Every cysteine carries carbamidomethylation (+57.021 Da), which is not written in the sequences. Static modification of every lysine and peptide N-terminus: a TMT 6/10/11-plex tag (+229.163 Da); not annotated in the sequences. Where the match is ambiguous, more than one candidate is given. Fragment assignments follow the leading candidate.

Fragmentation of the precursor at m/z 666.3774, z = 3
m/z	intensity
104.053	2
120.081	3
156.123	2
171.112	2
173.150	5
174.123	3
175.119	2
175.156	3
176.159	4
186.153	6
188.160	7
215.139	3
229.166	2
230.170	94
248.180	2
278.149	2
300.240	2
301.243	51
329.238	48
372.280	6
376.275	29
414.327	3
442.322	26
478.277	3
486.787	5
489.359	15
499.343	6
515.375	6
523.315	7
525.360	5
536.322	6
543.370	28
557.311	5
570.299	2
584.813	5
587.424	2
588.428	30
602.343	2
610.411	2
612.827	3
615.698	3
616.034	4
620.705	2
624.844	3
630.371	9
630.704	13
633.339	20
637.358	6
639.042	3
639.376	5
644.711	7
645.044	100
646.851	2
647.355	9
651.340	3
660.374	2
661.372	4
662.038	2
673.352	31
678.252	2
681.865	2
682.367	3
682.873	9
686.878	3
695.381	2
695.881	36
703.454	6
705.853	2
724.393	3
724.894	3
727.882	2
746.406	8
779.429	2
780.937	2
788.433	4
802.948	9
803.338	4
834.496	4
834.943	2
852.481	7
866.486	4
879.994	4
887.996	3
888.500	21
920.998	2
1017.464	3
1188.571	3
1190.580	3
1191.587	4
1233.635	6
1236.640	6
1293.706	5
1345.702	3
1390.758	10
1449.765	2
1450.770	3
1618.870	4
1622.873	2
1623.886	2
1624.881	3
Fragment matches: nothing assigned
ID: unknown
Observed mass: 1996.110 Da

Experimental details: In terms of species, the sample is from Homo sapiens. The sample: run type: fraction series; material: corneal stroma tissue (surgical lenticule); clinical group: myopia; tmt channels: low myopia (3 pools) and high myopia (3 pools); fraction: fraction 14. The peptides result from digestion with trypsin. Fragmentation was carried out by HCD, with Q Exactive as the instrument.